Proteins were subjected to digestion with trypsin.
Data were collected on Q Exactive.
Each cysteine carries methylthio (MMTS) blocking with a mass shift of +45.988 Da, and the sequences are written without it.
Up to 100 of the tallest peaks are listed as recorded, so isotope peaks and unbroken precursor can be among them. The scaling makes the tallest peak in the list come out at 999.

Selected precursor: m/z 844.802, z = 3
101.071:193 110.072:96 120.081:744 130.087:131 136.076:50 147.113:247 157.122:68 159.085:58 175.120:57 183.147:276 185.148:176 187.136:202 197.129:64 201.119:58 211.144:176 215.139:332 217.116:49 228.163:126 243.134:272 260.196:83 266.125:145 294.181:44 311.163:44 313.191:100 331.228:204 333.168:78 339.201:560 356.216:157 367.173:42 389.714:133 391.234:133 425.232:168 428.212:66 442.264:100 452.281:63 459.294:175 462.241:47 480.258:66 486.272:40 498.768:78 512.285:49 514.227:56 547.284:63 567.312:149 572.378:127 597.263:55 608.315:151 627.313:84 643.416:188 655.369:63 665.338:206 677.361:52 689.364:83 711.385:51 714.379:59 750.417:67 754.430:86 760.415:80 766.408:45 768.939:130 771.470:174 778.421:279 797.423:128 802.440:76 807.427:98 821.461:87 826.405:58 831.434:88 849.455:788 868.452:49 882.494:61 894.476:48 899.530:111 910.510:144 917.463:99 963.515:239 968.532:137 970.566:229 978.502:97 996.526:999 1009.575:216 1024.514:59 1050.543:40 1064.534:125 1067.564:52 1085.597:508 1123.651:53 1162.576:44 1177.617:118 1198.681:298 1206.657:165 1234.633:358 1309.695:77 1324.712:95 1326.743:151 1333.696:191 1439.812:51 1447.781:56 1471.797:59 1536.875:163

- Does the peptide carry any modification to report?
  No.

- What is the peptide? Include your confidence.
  {"HQTLQGLAFPLQLDAQQAIQALK": 0.99}

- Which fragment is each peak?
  {"996.526": "b9", "849.455": "b8", "120.081": "imm(F)", "339.201": "internal-PLQ", "1085.597": "y10", "215.139": "internal-TL", "1198.681": "y11", "778.421": "b7", "183.147": "internal-PL-CO", "147.113": "y1", "970.566": "y9", "665.338": "b6", "331.228": "y3", "101.071": "imm(Q)", "643.416": "y6", "211.144": "internal-PL", "459.294": "y4", "771.470": "y7", "425.232": "b8++", "1206.657": "b11", "1536.875": "y14", "1326.743": "y12", "608.315": "b5", "567.312": "internal-PLQLD", "266.125": "b2", "968.532": "a9", "389.714": "b7++", "130.087": "y1-NH3", "768.939": "y14++", "572.378": "y5", "899.530": "y8", "442.264": "y4-NH3", "978.502": "b9-H2O", "110.072": "imm(H)", "831.434": "b8-H2O", "821.461": "a8", "260.196": "y2", "760.415": "b7-H2O", "333.168": "b6++", "498.768": "b9++", "1309.695": "y12-NH3", "428.212": "internal-QLDA", "480.258": "b4", "197.129": "internal-TL-H2O", "547.284": "b10++", "655.369": "y12-NH3++", "882.494": "y8-NH3", "1439.812": "y13", "462.241": "b4-H2O", "367.173": "b3", "486.272": "internal-FPLQ"}

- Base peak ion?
  m/z 996.526 is b9: the first 9 residues (HQTLQGLAF), charge 1+.

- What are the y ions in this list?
  y1, y2, y3, y4, y5, y6, y7, y8, y9, y10, y11, y12, y13 and y14.

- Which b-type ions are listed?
  b2, b3, b4, b5, b6, b7, b8, b9, b10 and b11.